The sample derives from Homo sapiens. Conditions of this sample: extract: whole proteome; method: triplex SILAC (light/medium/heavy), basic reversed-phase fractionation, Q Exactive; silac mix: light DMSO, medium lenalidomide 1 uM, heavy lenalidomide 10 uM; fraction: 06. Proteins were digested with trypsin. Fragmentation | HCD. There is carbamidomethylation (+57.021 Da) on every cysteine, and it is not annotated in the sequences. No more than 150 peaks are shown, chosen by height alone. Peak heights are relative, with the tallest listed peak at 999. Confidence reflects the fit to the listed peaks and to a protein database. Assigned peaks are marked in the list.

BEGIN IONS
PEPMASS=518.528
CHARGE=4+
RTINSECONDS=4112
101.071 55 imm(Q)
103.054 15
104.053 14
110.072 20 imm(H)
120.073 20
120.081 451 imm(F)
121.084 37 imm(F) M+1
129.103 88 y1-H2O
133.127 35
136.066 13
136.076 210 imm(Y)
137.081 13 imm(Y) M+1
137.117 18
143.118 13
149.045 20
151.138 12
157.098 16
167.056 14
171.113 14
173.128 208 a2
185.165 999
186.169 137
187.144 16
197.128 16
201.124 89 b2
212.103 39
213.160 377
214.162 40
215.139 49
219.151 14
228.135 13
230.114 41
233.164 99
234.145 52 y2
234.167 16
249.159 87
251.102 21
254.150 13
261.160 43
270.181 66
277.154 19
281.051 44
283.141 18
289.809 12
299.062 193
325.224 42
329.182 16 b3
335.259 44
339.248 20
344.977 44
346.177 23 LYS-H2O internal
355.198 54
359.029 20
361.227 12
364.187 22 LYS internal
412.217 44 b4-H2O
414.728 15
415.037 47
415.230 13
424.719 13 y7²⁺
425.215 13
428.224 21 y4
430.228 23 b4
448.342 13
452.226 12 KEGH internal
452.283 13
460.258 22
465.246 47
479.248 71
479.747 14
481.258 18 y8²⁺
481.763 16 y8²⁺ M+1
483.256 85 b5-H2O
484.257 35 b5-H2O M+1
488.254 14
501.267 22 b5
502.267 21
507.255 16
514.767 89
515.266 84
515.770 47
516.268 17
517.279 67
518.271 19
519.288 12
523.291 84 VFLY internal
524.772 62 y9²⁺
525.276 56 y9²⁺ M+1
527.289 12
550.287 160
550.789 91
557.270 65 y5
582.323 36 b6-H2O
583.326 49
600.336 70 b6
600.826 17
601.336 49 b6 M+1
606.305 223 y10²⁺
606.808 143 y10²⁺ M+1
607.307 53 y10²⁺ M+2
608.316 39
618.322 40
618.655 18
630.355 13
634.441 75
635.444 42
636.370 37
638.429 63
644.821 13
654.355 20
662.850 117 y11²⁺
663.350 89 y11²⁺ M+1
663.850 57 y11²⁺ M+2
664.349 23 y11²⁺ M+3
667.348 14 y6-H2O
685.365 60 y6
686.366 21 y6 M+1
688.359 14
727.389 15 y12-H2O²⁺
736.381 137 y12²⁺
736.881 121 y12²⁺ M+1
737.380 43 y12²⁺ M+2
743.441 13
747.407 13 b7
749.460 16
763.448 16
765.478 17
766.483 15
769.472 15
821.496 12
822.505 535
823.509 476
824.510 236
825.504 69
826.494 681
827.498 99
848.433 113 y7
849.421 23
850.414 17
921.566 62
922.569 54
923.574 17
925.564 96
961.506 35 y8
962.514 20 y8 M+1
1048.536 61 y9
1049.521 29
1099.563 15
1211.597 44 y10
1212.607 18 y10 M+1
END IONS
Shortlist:
#1 TVQTAVFLYSLYKEGHSK 99%
Modifications: none
Molecular formula: C96H147N23O28
Intensity explained: 34%
Taxon: Homo sapiens
Neutral mass: 2070.083 Da
Order taken from the database: T1-V2, G15-H16, S17-K18